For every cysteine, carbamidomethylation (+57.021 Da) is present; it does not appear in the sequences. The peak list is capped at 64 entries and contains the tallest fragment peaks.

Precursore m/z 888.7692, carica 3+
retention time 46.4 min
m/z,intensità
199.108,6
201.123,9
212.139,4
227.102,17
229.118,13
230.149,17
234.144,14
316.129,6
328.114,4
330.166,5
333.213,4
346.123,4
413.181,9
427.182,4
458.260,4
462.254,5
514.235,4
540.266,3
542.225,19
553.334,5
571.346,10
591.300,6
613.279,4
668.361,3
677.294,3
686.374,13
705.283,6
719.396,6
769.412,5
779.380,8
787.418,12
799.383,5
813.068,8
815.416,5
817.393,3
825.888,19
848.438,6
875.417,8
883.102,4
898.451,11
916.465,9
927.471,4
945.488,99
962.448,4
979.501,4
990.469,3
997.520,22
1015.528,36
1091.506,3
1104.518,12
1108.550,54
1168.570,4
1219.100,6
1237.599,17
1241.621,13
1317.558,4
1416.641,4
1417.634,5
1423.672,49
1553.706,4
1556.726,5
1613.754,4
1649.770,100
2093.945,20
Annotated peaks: 234.14 is y2; 333.21 is y3; 462.25 is y4; 591.30 is y5; 719.40 is y6; 848.44 is y7; 945.49 is y8; 1108.55 is y9; 1237.60 is y10; 1423.67 is y11; 1649.77 is y13; 2093.95 is y17; 229.12 is b2; 330.17 is b3; 458.26 is b4; 571.35 is b5; 686.37 is b6; 815.42 is b7; 916.47 is b8; 1015.53 is b9; 1241.62 is b11; 1556.73 is b13; 927.47 is y8-H2O; 553.33 is b5-H2O; 668.36 is b6-H2O; 898.45 is b8-H2O; 997.52 is b9-H2O; 201.12 is a2; 787.42 is a7; 883.10 is prec-NH3+++; 199.11 is PE-CO internal; 212.14 is TK-H2O internal; 227.10 is PE internal; 230.15 is TK internal; 316.13 is EW internal; 328.11 is DET-H2O internal; 346.12 is DET internal; 413.18 is PEW internal; 542.23 is PEWE internal; 613.28 is PEKEE internal; 705.28 is PEWEY internal
Top candidate: VETKLDETVPEWEYPEKEEVSK
Assignment confidence: high
Modifications: none | Molecular formula: C119H182N26O43 | Error: +0.1 ppm | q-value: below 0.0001 | From protein: CRAL-TRIO domain-containing protein (SMACR_03703, A0A8S9A4I2)

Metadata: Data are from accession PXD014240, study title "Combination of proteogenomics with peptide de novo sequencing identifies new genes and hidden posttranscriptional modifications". Source species: Sordaria macrospora. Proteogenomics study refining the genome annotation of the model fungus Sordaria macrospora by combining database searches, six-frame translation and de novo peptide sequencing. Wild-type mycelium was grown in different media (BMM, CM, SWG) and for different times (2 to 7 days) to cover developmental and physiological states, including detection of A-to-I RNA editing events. The sample: strain: R19027 (wild type); genotype: wild type; genome: PRJNA391581; material: mycelium; time: 7 days; medium: BMM liquid medium; method: trypsin digestion, pH 8. Proteins were proteolysed with trypsin.